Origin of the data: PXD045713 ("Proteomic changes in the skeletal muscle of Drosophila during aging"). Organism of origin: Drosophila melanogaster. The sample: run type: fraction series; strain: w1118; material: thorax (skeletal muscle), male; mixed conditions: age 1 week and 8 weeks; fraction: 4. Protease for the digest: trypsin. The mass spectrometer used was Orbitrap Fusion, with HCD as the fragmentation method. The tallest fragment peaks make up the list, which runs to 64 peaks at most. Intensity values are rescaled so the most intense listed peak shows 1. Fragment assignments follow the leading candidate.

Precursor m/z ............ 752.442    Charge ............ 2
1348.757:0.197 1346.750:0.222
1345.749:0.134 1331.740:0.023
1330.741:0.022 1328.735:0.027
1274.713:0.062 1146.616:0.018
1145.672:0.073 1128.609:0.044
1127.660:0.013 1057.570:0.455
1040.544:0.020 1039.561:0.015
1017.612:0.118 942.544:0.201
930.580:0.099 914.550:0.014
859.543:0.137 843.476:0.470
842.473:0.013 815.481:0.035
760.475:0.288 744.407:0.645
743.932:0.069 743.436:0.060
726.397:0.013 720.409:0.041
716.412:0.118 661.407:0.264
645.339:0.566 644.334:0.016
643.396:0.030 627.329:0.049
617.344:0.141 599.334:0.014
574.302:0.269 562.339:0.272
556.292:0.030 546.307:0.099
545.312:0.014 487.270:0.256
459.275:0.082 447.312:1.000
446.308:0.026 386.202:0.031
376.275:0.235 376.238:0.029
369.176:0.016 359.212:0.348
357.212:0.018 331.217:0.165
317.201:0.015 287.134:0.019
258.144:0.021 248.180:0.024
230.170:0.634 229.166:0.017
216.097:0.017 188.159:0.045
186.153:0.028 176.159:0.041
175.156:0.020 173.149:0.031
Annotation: y1 +K(tmt) (376.275) | y2 +A (447.312) | y3 +D (562.339) | y4 +V (661.407) | y5 +V (760.475) | y6 +V (859.543) | y7 +A (930.580) | y8 +S (1017.612) | y9 +Q (1145.672) | b1 +(tmt)-E (359.212) | b2 +Q (487.270) | b3 +S (574.302) | b4 +A (645.339) | b5 +V (744.407) | b6 +V (843.476) | b7 +V (942.544) | b8 +D (1057.570) | b9 +A (1128.609) | y3-NH3 (545.312) | y4-H2O (643.396) | y9-H2O (1127.660) | b3-H2O (556.292) | b4-H2O (627.329) | b5-H2O (726.397) | b8-H2O (1039.561) | b8-NH3 (1040.544) | a1 (331.217) | a2 (459.275) | a3 (546.307) | a4 (617.344) | a5 (716.412) | a6 (815.481) | a7 (914.550) | precursor-H2O^2 (743.436) | precursor-NH3^2 (743.932) | internal-QS (216.097) | internal-SAV (258.144) | internal-QSA (287.134) | internal-SAVV (357.212) | internal-QSAV (386.202) | whole tag (230.170)
First choice: (tmt)-EQSAVVVDAK(tmt)
Assignment confidence: 99%
Competing matches: n/a
Mods: a TMT 6/10/11-plex tag on the N-terminus and a TMT 6/10/11-plex tag on K10
Calculated mass: 1502.8710 Da
Share of listed intensity explained: 87%
Backbone bonds with an ion: 9 of 9
Precursor neutral mass: 1502.869 Da